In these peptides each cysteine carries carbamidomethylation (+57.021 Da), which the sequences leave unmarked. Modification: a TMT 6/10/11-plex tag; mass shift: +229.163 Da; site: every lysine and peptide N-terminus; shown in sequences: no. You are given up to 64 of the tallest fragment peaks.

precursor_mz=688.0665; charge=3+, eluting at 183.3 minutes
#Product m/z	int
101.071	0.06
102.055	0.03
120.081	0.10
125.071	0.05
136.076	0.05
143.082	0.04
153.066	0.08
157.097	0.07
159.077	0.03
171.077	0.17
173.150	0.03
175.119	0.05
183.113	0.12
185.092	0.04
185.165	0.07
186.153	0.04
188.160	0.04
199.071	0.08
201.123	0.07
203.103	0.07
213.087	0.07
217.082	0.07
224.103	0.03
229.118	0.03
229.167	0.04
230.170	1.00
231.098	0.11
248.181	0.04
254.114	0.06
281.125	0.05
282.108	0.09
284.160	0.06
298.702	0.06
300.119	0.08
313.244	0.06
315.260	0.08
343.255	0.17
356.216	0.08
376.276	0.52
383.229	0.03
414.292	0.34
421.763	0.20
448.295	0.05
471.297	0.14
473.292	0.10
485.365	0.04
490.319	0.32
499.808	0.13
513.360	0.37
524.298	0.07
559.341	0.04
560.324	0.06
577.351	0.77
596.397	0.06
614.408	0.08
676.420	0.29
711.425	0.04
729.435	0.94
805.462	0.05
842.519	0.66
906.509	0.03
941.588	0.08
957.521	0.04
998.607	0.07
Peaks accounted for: 102.055 is E immonium | 157.097 is internal-VG | 159.077 is internal-AS | 183.113 is internal-VT-H2O | 199.071 is internal-TD-H2O | 201.123 is internal-VT | 203.103 is internal-TE-CO | 213.087 is internal-TE-H2O | 217.082 is internal-TD | 229.118 is internal-DL | 230.170 is whole tag | 231.098 is internal-TE | 315.260 is a(1) | 343.255 is b(1) | 376.276 is y(1) | 414.292 is b(2) | 473.292 is y(2)-NH3 | 485.365 is a(3) | 490.319 is y(2) | 513.360 is b(3) | 559.341 is y(3)-H2O | 560.324 is y(3)-NH3 | 577.351 is y(3) | 596.397 is b(4)-H2O | 614.408 is b(4) | 676.420 is y(4) | 711.425 is b(5)-H2O | 729.435 is b(5) | 805.462 is y(5) | 842.519 is b(6) | 906.509 is y(6) | 941.588 is b(7) | 998.607 is b(8)
Matches:
* LAVTDLVGASTEVSNK, very strong, 99%
Modifications: only the fixed ones
Chemical formula: C84[13C]8H158N20[15N]2O30
Intensity explained: 76%
Bond coverage: 14 of 15
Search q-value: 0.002
Observed mass: 2061.178 Da
Order not shown by the fragments: A9-S10

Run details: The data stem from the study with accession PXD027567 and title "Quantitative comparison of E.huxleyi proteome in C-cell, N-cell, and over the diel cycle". Sample species: Emiliania huxleyi. Digest: trypsin. Peptides were fragmented with HCD and the spectra were recorded on Q Exactive HF.